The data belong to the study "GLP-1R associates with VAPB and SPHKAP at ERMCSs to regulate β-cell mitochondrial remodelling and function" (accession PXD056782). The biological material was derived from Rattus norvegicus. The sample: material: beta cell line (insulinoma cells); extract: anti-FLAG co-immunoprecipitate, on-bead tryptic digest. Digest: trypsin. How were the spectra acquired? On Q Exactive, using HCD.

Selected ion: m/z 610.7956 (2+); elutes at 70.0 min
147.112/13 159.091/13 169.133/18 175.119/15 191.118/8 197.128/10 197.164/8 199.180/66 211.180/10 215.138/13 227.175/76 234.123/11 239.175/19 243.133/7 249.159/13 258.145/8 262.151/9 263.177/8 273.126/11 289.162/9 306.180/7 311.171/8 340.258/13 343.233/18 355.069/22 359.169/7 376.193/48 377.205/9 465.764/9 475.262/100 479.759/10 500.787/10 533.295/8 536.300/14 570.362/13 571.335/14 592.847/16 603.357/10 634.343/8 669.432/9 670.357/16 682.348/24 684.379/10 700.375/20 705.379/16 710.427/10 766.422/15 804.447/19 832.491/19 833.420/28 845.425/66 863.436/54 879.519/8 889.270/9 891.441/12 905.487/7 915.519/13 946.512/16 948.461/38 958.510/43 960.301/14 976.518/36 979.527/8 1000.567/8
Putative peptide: (ac)-MVGGEATSAVEK (probable, 90%)
PTMs: acetylation on the N-terminus; Chemical formula: C50H85N13O20S; Calculated monoisotopic mass: 1219.5755 Da; Backbone bonds with an ion: 6 of 11; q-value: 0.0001; Neutral mass: 1219.577 Da
Explained peaks: 147.112 (y1); 258.145 (y2-18); 273.126 (b2); 533.295 (y5); 634.343 (y6); 705.379 (y7); 891.441 (y9); 948.461 (y10)
Looks chimeric with: LEM(ox)YVLNPVK, 2+, precursor 611.33. Ions: 243.133 (b2); 343.233 (y3); 570.362 (y5); 669.432 (y6); 832.491 (y7); 979.527 (y8)